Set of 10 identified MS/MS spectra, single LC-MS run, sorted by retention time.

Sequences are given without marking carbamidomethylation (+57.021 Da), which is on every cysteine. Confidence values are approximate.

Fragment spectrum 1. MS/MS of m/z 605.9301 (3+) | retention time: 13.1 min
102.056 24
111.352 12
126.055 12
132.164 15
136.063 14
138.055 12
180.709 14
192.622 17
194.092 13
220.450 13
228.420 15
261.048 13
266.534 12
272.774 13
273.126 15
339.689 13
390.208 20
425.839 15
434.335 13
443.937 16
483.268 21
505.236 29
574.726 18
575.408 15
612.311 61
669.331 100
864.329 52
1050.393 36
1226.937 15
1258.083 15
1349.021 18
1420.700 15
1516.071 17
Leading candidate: RASPAEGPGEDEDDGASR 90%
Mods: none; Calculated mass: 1814.7667 Da; Observed mass: 1814.768 Da; Stretches of unproven order: R1-A5, G9-E10, D11-D13, G15-R18
Fragment ions: imm(E) = 102.056, y4 = 390.208, b5 = 483.268, y5 = 505.236, b6 = 612.311, b7 = 669.331, y8 = 864.329, y10 = 1050.393

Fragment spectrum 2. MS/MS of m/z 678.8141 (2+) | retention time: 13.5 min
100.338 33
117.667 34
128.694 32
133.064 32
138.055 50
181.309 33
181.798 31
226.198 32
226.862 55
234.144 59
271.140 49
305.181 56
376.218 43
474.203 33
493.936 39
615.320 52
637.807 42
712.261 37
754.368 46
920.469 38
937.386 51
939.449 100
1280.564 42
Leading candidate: VGNM(+15.99)GQTNYAASK 99%
Mods: oxidation on M4; Calculated mass: 1355.6140 Da; Observed mass: 1355.614 Da; Stretches of unproven order: V1-N3, G5-Q6, T7-Y9, S12-K13
Fragment ions: y2 = 234.144, b3 = 271.140, y3 = 305.181, y4 = 376.218, y7 = 754.368, y9 = 939.449

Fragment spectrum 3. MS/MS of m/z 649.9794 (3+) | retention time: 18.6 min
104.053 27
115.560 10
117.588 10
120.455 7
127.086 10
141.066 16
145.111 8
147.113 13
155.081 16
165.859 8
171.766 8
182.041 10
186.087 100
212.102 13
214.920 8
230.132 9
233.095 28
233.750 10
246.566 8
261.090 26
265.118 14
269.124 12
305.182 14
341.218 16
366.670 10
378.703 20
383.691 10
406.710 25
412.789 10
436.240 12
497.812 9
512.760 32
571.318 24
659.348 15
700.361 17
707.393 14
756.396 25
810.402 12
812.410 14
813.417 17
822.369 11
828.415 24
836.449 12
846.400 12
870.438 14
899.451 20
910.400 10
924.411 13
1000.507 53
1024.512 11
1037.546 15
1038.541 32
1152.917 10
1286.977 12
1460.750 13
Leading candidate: GGAAPAGGGAEAGPGGGPGGAGGAAAK 90%
Mods: none; Calculated mass: 1946.9195 Da; Observed mass: 1946.916 Da; Stretches of unproven order: G1-A3, P5-G13, P14-G15, G19-A26
Fragment ions: y1 = 147.113, b3 = 186.087, GPG internal = 212.102, GPGG internal = 269.124, y10^2+ = 378.703, y14^2+ = 512.760, y9 = 659.348, y10 = 756.396, y11 = 813.417, y23^2+ = 846.400, y12 = 870.438, b13 = 924.411, y14 = 1024.512

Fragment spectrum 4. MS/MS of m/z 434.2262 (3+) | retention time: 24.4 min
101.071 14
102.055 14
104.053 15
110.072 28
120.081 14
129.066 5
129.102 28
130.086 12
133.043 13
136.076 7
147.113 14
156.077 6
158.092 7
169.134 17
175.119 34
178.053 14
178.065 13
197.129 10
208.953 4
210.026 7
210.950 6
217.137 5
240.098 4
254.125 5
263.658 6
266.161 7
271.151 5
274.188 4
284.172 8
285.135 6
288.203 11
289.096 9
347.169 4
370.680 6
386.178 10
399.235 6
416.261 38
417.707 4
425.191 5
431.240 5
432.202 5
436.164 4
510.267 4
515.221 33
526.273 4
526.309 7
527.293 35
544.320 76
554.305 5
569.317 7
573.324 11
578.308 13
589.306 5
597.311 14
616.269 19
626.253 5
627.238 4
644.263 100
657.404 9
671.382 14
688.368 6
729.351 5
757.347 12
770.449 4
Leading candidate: NRDEEIQQLR 99%
Mods: none; Calculated mass: 1299.6531 Da; Observed mass: 1299.657 Da; Stretches of unproven order: N1-R2
Fragment ions: imm(Q) = 101.071, imm(E) = 102.055, y1-NH3 = 158.092, y1 = 175.119, b2-NH3 = 254.125, b2 = 271.151, y2 = 288.203, b3 = 386.178, y3-NH3 = 399.235, y3 = 416.261, b4 = 515.221, y4-H2O = 526.309, y4-NH3 = 527.293, y4 = 544.320, a5 = 616.269, b5-H2O = 626.253, b5-NH3 = 627.238, b5 = 644.263, y5 = 657.404, a6 = 729.351, b6 = 757.347

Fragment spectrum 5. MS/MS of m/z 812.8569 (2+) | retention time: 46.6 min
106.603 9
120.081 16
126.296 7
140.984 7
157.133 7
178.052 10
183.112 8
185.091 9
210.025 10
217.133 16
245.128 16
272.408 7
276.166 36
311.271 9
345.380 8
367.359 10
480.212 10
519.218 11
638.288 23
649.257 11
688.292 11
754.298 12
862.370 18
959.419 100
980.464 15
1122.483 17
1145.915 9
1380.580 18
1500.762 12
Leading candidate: FPSGNYPPCVDDTR 90%
Mods: only the fixed ones; Calculated mass: 1623.6988 Da; Observed mass: 1623.699 Da; Stretches of unproven order: F1-P2, S3-N5, P8-D12, T13-R14
Fragment ions: imm(F) = 120.081, PS internal = 185.091, a2 = 217.133, b2 = 245.128, y2 = 276.166, y8^2+ = 480.212, PSGNY internal = 519.218, b6-NH3 = 649.257, y7 = 862.370, y8 = 959.419, y9 = 1122.483, y12 = 1380.580

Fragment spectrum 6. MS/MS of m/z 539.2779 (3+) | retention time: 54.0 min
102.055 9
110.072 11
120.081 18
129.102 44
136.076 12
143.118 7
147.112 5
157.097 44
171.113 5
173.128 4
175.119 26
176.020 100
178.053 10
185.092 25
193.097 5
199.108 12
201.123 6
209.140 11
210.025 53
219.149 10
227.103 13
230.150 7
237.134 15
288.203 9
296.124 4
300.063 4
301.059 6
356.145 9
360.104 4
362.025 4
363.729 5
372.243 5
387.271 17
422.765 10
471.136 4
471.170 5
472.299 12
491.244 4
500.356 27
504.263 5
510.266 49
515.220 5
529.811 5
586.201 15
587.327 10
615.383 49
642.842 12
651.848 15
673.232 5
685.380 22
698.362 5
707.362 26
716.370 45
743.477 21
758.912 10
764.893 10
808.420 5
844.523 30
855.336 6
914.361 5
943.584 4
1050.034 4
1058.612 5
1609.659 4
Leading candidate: SPEEDDVTKDIVLR 99%
Mods: none; Calculated mass: 1614.8101 Da; Observed mass: 1614.812 Da; Stretches of unproven order: none
Fragment ions: imm(E) = 102.055, a2 = 157.097, VT-CO internal = 173.128, y1 = 175.119, b2 = 185.092, PE-CO internal = 199.108, VT internal = 201.123, PE internal = 227.103, TK internal = 230.150, y2 = 288.203, b3-H2O = 296.124, PEE internal = 356.145, EDD internal = 360.104, y6-NH3^2+ = 363.729, y6^2+ = 372.243, y3 = 387.271, y7^2+ = 422.765, PEED internal = 471.170, y8^2+ = 472.299, y4 = 500.356, y13^3+ = 510.266, y9^2+ = 529.811, PEEDD internal = 586.201, y10^2+ = 587.327, y5 = 615.383, y11-H2O^2+ = 642.842, y11^2+ = 651.848, b6 = 673.232, y12-H2O^2+ = 707.362, y12^2+ = 716.370, y6 = 743.477, y13^2+ = 764.893, y7 = 844.523, b8-H2O = 855.336, y8 = 943.584, y9 = 1058.612

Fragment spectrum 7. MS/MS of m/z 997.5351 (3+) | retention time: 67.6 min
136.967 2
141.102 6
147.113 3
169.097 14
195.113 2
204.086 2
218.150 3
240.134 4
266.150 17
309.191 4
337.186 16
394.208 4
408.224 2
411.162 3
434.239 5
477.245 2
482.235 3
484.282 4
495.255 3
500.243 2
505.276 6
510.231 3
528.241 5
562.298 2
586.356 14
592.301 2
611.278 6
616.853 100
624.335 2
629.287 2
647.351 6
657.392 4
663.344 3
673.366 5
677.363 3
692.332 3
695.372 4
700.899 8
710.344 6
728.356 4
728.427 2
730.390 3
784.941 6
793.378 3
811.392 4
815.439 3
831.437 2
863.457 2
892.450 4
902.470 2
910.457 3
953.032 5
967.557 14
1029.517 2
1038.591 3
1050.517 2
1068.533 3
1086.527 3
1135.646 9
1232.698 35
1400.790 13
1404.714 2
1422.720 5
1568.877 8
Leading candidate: EAGGGGVTVTVTGPPAAPAPAPPAPAAAAPGTLAK 90%
Mods: none; Calculated mass: 2989.5873 Da; Observed mass: 2989.583 Da; Stretches of unproven order: E1-V7, T10-T12, P14-A17, P18-A19, P20-A21, P25-A27, P30-L33
Fragment ions: PA-CO internal = 141.102, y1 = 147.113, PA internal = 169.097, PP internal = 195.113, y2 = 218.150, PAA internal = 240.134, PPA internal = 266.150, PPAA internal = 337.186, PAAPA internal = 408.224, b6-H2O = 411.162, PPAAP internal = 434.239, y11^2+ = 484.282, a7 = 500.243, PPAAPA internal = 505.276, b7-H2O = 510.231, b7 = 528.241, y6 = 586.356, b8-H2O = 611.278, y14^2+ = 616.853, b8 = 629.287, y7 = 657.392, y16^2+ = 700.899, b9-H2O = 710.344, b9 = 728.356, y8 = 728.427, y18^2+ = 784.941, b10-H2O = 811.392, b11-H2O = 910.457, y22^2+ = 953.032, y11 = 967.557, b12 = 1029.517, y12 = 1038.591, b13-H2O = 1068.533, y13 = 1135.646, y14 = 1232.698, y16 = 1400.790, b17-H2O = 1404.714, b17 = 1422.720, y18 = 1568.877

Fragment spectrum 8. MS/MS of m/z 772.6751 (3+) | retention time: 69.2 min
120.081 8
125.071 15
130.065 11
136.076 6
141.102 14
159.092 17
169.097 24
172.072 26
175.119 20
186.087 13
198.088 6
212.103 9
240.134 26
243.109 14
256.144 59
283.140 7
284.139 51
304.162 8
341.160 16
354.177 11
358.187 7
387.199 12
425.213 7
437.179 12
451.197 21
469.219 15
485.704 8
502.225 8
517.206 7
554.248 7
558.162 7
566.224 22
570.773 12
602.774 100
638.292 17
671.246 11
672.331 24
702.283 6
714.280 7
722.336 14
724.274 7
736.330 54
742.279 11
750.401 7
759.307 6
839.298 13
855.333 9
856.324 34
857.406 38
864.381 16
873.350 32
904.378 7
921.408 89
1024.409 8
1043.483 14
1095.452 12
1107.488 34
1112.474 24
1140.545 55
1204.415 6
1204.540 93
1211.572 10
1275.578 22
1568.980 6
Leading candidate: GNAGDCLANPAAPWGQGIDM(+15.99)ER 99%
Mods: oxidation on M20; Calculated mass: 2315.0059 Da; Observed mass: 2315.003 Da; Stretches of unproven order: G1-N2, G4-A8, P10-A11, G17-I18
Fragment ions: PA-CO internal = 141.102, imm(W) = 159.092, PA internal = 169.097, b2 = 172.072, y1 = 175.119, NA internal = 186.087, NP internal = 212.103, PAA internal = 240.134, b3 = 243.109, PW-CO internal = 256.144, ANP internal = 283.140, PW internal = 284.139, y2 = 304.162, PWG internal = 341.160, ANPA internal = 354.177, y3-CH4SO = 387.199, y3 = 451.197, PWGQ internal = 469.219, y4-CH4SO = 502.225, y9^2+ = 554.248, b6-NH3 = 558.162, y4 = 566.224, y10-CH4SO^2+ = 570.773, y10^2+ = 602.774, y11^2+ = 638.292, b7-NH3 = 671.246, y6-CH4SO = 672.331, y13^2+ = 722.336, y6 = 736.330, b8-NH3 = 742.279, b8 = 759.307, b9-H2O = 855.333, b9-NH3 = 856.324, y8-CH4SO = 857.406, y7 = 864.381, b9 = 873.350, y8-NH3 = 904.378, y8 = 921.408, b11-NH3 = 1024.409, b12-NH3 = 1095.452, y9 = 1107.488, b12 = 1112.474, y10-CH4SO = 1140.545, y10 = 1204.540, y11-CH4SO = 1211.572, y11 = 1275.578

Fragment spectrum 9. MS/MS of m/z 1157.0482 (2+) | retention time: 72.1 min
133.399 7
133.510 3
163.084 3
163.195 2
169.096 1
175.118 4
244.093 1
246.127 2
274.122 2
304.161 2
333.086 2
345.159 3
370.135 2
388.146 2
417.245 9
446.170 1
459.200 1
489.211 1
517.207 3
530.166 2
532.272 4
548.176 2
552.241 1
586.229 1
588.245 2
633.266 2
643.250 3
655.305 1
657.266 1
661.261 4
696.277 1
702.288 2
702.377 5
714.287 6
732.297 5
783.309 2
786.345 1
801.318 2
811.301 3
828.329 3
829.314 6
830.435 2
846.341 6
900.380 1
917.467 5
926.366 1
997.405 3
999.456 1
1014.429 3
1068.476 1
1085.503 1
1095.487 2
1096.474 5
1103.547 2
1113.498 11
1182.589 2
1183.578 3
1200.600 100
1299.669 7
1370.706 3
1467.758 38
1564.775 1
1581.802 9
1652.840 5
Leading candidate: GSAGDCLANPAVPWSQGIDIER 99%
Mods: only the fixed ones; Calculated mass: 2312.0855 Da; Observed mass: 2312.082 Da; Stretches of unproven order: G1-D5, G17-I18
Fragment ions: PA internal = 169.096, y1 = 175.118, AGD internal = 244.093, CL-CO internal = 246.127, CL internal = 274.122, y2 = 304.161, GDC internal = 333.086, CLA internal = 345.159, b5-H2O = 370.135, b5 = 388.146, y3 = 417.245, GDCL internal = 446.170, CLAN internal = 459.200, b6-H2O = 530.166, y4 = 532.272, b6 = 548.176, a7 = 633.266, b7-H2O = 643.250, b7 = 661.261, y6 = 702.377, b8-H2O = 714.287, b8 = 732.297, b9-H2O = 828.329, b9-NH3 = 829.314, y7 = 830.435, b9 = 846.341, y8 = 917.467, b10-NH3 = 926.366, b11-NH3 = 997.405, b11 = 1014.429, a12 = 1085.503, b12-H2O = 1095.487, b12-NH3 = 1096.474, y9 = 1103.547, b12 = 1113.498, y10-H2O = 1182.589, y10-NH3 = 1183.578, y10 = 1200.600, y11 = 1299.669, y12 = 1370.706, y13 = 1467.758, y14-NH3 = 1564.775, y14 = 1581.802, y15 = 1652.840

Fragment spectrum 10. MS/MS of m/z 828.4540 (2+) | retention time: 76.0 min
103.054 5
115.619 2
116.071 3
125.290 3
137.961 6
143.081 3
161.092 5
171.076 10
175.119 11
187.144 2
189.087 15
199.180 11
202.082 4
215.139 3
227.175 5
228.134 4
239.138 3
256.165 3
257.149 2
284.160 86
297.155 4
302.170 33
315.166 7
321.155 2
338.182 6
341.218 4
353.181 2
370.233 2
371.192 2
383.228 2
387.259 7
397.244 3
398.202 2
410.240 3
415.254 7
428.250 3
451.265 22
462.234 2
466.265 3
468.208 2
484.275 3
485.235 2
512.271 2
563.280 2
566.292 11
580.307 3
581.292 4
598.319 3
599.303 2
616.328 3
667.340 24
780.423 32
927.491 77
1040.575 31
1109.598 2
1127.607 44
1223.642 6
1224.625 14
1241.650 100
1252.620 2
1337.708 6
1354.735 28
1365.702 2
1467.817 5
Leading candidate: STLINSLFLTDLYR 99%
Mods: none; Calculated mass: 1654.8930 Da; Observed mass: 1654.893 Da; Stretches of unproven order: S1-T2
Fragment ions: a2 = 161.092, b2-H2O = 171.076, y1 = 175.119, TL-CO internal = 187.144, b2 = 189.087, LI-CO internal = 199.180, NS internal = 202.082, TL internal = 215.139, LI internal = 227.175, IN internal = 228.134, b3-H2O = 284.160, INS-H2O internal = 297.155, b3 = 302.170, INS internal = 315.166, y2-NH3 = 321.155, y2 = 338.182, LIN internal = 341.218, a4 = 387.259, b4-H2O = 397.244, b4 = 415.254, LINS internal = 428.250, y3 = 451.265, NSLF internal = 462.234, b5-NH3 = 512.271, y4 = 566.292, b6-H2O = 598.319, b6-NH3 = 599.303, b6 = 616.328, y5 = 667.340, y6 = 780.423, y7 = 927.491, y8 = 1040.575, y9-H2O = 1109.598, y9 = 1127.607, y10-H2O = 1223.642, y10-NH3 = 1224.625, y10 = 1241.650, y11-NH3 = 1337.708, y11 = 1354.735, y12 = 1467.817

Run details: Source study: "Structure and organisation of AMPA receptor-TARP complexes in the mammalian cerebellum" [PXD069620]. The sample comes from Sus scrofa domesticus. Native AMPA receptor complexes were purified from pig cerebellar synaptosomes with a GluA4-selective nanobody and analysed by label-free semi-quantitative proteomics to define core subunit and auxiliary subunit (TARP) composition. Triplicate purifications compared digitonin solubilisation, solubilisation with LMNG, and digitonin solubilisation after immunodepletion of GluA2. Synaptosomes were solubilised in digitonin or LMNG, with optional anti-GluA2 pre-depletion, then GluA4 complexes were purified by nanobody. Eluates were reduced, alkylated and trypsin-digested, then desalted on stage tips. Nano-LC C18 Q Exactive Plus DDA top15; MaxQuant LFQ/iBAQ. Conditions of this sample: material: cerebellar synaptosome AMPA receptor complexes; treatment: GluA4 nanobody (Nb74) pull-down. Protein digestion was performed with trypsin. MS2 spectra: HCD, acquired on Q Exactive Plus.